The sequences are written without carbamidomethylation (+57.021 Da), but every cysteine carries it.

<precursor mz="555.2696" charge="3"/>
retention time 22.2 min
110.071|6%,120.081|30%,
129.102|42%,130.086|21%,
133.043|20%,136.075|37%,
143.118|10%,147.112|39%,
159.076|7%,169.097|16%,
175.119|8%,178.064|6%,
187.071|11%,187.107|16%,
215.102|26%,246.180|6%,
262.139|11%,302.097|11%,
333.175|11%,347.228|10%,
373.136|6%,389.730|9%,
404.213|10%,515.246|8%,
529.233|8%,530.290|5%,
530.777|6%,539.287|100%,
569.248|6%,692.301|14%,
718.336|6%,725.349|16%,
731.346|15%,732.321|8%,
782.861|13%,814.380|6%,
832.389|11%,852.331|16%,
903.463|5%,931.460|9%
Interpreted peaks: 147.112 = y1 +K | 246.180 = y2 +V | 347.228 = y3 +T | 539.287 = y9²⁺ | 725.349 = y13²⁺ | 782.861 = y14²⁺ +D | 215.102 = b2 +VD | 129.102 = y1-H2O | 130.086 = y1-NH3 | 530.777 = y9-NH3²⁺ | 187.107 = a2 | 159.076 = DA-CO internal | 187.071 = DA internal | 302.097 = DAD internal | 373.136 = DADA internal | 731.346 = PRQYAD internal | 136.075 = Y immonium
Sequence: VDADADPRQYADTVK (0.90)
Molecular formula: C70H110N20O27
Monoisotopic mass: 1662.7849 Da
Intensity explained: 62%
Backbone bonds with an ion: 6 of 14
Protein match: Monocyte differentiation antigen CD14 (CD14, P08571)
Species: Homo sapiens
Residues the ladder does not order: A3-D6, P7-D12

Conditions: Species of origin: Homo sapiens. Conditions of this sample: material: urine; clinical group: healthy; extract: protein fraction (ultrafiltration retentate, digested); fraction: fraction 6; method: LC-MS/MS, Q Exactive. These are HCD spectra.